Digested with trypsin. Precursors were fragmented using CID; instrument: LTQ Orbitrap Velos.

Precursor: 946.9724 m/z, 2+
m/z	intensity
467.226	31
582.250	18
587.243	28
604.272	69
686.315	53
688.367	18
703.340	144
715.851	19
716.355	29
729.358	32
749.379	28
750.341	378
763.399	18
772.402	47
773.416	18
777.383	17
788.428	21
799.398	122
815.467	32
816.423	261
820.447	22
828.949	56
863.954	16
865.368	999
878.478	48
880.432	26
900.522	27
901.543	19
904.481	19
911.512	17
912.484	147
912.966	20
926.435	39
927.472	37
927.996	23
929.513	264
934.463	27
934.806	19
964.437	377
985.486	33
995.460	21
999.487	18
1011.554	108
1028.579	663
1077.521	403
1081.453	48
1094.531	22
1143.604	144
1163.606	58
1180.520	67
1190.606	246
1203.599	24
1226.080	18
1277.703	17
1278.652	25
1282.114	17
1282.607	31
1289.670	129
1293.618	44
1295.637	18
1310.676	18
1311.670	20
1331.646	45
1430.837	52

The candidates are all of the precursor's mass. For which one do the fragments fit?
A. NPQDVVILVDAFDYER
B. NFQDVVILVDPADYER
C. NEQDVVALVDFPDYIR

It's B: NFQDVVILVDPADYER. Matching b and y ions: 4 for A, 14 for B and 0 for C.

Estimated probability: 0.99
Fragment annotation: 467.226 y3, 582.250 y4, 587.243 b5-NH3, 604.272 b5, 686.315 b6-NH3, 703.340 b6, 750.341 y6, 788.428 a7, 799.398 b7-NH3, 816.423 b7, 865.368 y7, 912.484 b8-NH3, 929.513 b8, 964.437 y8, 1011.554 b9-NH3, 1028.579 b9, 1077.521 y9, 1143.604 b10, 1190.606 y10, 1289.670 y11